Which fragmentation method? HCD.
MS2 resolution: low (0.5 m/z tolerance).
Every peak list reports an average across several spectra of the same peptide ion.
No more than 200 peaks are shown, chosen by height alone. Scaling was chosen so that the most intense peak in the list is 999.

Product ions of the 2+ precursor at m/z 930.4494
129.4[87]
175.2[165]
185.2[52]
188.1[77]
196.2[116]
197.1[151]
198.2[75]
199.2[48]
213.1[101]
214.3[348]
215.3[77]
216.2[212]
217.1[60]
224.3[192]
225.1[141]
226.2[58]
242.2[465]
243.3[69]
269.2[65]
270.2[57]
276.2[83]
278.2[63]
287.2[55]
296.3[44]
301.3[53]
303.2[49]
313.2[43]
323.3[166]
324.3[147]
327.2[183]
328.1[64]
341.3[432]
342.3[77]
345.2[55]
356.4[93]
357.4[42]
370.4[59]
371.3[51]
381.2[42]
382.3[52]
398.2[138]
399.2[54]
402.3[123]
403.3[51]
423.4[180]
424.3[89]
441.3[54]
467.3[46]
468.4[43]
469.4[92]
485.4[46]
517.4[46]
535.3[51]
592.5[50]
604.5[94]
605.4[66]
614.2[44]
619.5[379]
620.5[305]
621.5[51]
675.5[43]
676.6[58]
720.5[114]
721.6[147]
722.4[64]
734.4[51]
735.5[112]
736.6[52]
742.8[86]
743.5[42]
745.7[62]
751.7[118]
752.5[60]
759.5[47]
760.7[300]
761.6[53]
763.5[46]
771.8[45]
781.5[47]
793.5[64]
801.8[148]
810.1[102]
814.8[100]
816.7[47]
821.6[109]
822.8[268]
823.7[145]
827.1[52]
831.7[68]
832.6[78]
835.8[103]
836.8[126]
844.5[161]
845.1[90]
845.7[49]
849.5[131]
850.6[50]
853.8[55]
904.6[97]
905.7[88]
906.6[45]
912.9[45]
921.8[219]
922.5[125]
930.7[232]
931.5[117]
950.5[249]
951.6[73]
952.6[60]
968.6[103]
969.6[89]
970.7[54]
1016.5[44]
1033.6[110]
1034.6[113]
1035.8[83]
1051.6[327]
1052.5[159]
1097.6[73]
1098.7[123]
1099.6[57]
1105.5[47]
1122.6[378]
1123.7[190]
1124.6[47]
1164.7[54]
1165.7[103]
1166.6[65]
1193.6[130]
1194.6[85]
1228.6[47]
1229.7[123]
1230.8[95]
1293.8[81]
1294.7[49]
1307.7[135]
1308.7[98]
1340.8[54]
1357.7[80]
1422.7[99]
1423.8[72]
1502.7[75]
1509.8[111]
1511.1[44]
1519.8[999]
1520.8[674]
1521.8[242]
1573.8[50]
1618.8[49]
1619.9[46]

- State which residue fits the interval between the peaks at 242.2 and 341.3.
  Observed 99.1, residue mass 99.1, matched to valine (V).

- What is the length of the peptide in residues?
  Peptide length = 17 residues.

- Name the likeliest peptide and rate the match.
  QLVPDNAATTNMSDVQR [99%]

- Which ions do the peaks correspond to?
  175.2 -> y1 | 303.2 -> y2 | 402.3 -> y3 | 517.4 -> y4 | 604.5 -> y5 | 735.5 -> y6 | 849.5 -> y7 | 950.5 -> y8 | 1051.6 -> y9 | 1122.6 -> y10 | 1193.6 -> y11 | 1307.7 -> y12 | 1422.7 -> y13 | 1519.8 -> y14 | 760.7 -> y14(2+) | 1618.8 -> y15 | 810.1 -> y15(2+) | 242.2 -> b2 | 341.3 -> b3 | 1105.5 -> y10-NH3 | 1502.7 -> y14-NH3 | 224.3 -> b2-H2O | 323.3 -> b3-H2O | 535.3 -> b5-H2O | 720.5 -> b7-H2O | 214.3 -> a2 | 313.2 -> a3 | 781.5 -> a8 | 1097.6 -> a11 | 1228.6 -> a12 | 921.8 -> p-H2O(2+) | 736.6 -> y6 isotope | 850.6 -> y7 isotope | 951.6 -> y8 isotope | 1052.5 -> y9 isotope | 1123.7 -> y10 isotope | 1194.6 -> y11 isotope | 1308.7 -> y12 isotope | 1423.8 -> y13 isotope | 1520.8 -> y14 isotope | 1619.9 -> y15 isotope

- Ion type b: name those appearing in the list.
  b2 and b3.

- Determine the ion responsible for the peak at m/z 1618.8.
  The ion y15 accounts for m/z 1618.8: the last 15 residues (VPDNAATTNMSDVQR), charge 1+.

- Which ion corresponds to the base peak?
  Assignment for m/z 1519.8: y14, i.e. the last 14 residues (PDNAATTNMSDVQR), charge 1+.